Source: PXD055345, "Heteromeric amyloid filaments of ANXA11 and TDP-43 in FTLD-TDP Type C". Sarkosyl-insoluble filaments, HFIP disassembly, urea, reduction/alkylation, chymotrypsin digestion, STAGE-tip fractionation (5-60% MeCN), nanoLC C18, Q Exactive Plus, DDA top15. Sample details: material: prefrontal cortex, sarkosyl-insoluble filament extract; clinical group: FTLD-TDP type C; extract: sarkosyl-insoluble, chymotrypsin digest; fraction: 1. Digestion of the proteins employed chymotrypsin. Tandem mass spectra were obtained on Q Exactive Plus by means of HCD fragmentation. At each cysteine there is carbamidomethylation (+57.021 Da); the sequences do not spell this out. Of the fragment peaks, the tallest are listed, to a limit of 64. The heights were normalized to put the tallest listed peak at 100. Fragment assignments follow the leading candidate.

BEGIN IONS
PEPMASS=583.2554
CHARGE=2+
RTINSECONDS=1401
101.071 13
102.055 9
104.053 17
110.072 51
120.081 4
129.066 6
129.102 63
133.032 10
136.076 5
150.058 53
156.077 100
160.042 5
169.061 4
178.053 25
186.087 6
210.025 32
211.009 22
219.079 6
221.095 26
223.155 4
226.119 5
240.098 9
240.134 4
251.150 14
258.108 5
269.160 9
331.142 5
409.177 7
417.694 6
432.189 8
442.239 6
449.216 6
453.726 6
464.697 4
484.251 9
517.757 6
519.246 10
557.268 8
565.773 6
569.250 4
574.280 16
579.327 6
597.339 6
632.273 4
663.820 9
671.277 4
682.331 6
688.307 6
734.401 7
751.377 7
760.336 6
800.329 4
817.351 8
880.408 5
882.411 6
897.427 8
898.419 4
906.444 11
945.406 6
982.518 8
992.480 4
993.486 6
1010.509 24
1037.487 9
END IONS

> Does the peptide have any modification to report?
No, none to report.

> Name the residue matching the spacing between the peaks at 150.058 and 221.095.
The two peaks differ by 71.037; this matches alanine (A), residue mass 71.037.

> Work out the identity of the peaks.
150.06 y(1), 221.10 y(2), 186.09 b(2), 442.24 b(4), 557.27 b(5), 688.31 b(6), 817.35 b(7), 409.18 b(7)++, 945.41 b(8), 331.14 y(3)-H2O, 169.06 b(2)-NH3, 671.28 b(6)-NH3, 800.33 b(7)-NH3, 464.70 b(8)-NH3++, 101.07 imm. Q, 102.06 imm. E, 104.05 imm. M

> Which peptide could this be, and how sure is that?
ANKQDMEQAM
Reliability: 90%